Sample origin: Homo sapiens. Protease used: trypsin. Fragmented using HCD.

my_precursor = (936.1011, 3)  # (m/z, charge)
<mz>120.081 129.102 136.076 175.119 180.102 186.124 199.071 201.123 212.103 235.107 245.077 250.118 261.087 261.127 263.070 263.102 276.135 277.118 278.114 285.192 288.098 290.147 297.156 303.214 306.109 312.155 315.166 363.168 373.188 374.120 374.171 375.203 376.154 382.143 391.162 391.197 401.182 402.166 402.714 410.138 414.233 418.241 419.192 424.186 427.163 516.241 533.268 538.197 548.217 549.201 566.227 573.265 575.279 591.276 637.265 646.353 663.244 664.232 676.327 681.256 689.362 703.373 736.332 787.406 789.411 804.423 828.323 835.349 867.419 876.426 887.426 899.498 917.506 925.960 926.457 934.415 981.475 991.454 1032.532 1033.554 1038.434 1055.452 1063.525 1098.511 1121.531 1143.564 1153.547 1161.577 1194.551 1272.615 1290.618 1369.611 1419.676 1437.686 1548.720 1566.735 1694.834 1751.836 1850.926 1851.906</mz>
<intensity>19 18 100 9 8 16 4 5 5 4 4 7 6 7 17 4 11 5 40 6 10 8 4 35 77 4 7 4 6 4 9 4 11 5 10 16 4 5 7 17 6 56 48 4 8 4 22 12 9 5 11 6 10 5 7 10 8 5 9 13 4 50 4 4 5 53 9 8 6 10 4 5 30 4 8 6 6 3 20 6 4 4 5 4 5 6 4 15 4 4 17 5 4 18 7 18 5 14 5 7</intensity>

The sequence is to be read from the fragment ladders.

Precursor m/z 936.1011 at 3+ works out to 2805.281 Da neutral mass.

y series from the C-terminal end, starting value H2O + H+ (19.018):
y2 303.214: +284.196 = a gap consistent with K + R
y3 418.241: +115.027 = D
y4 533.268: +115.027 = D
y5 646.353: +113.085 = L/I
y6 703.373: +57.020 = G
y7 804.423: +101.050 = T
y8 917.506: +113.083 = L/I
y9 1032.532: +115.026 = D
y10 1161.577: +129.045 = E
y11 1290.618: +129.041 = E
y12 1437.686: +147.068 = F
y13 1566.735: +129.049 = E
y14 1694.834: +128.099 = K
y15 1751.836: +57.002 = G
The whole peptide (MH+) lies 1054.45 above the last y ion, matching residues not identified by this step

Stepping through the b ions from the N-terminus, beginning from a proton (1.007):
b(n) 566.227: +565.220 = residues not identified by this step
b(n) 681.256: +115.029 = D
b(n) 828.323: +147.067 = F
b(n) 1055.452: +227.129 = a gap consistent with A + R, or L/I + N, or Q + V
b(n) 1369.611: +314.159 = a gap consistent with K + W

So far the sequence reads <565.220>DF<227.129>GKEFEEDLTGLDD<284.196>, with masses in place of the unread parts. Mass does not tell L from I, so L stands for either.

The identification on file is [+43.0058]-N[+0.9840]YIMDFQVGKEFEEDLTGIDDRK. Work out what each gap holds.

[+43.0058]-N[+0.9840]YIM weighs 565.221, for the gap of 565.220.
QV weighs 227.127, for the gap of 227.129.
RK weighs 284.196, for the gap of 284.196.
Total: 2805.280 Da calculated, 2805.281 Da from the precursor.

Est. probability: 0.99
Peak labels: immonium Y 136.076; y3 418.241; y7 804.423; y6 703.373; y2 303.214; y8 917.506; y4 533.268; y9 1032.532; immonium F 120.081; y13 1566.735; y1-H2O 129.102; y12 1437.686; y11 1290.618; int GK 186.124; y10 1161.577; y15 1751.836; b5 681.256; int FQ 276.135; b4 566.227; y15++ 876.426; y5 646.353; int DFQ 391.162; b4-H2O 548.217; b6 828.323; b5-H2O 663.244; y16++ isotope 926.457; y7++ 402.714; y13-H2O 1548.720; y5-NH3++ 315.166; y17-NH3++ 981.475; y10-H2O 1143.564; int VGKE 414.233; int VGK 285.192; y15-H2O++ 867.419; int EF 277.118; b11 1369.611; y14 1694.834; b5-NH3 664.232; y18++ 1063.525; b4-NH3 549.201; y8-H2O 899.498; y16 1850.926; y12-H2O 1419.676; b8 1055.452; int DF-CO 235.107; y16++ 925.960; int DF 263.102; y4-NH3 516.241; int ED 245.077; y11-H2O 1272.615; int EED 374.120; int FQV 375.203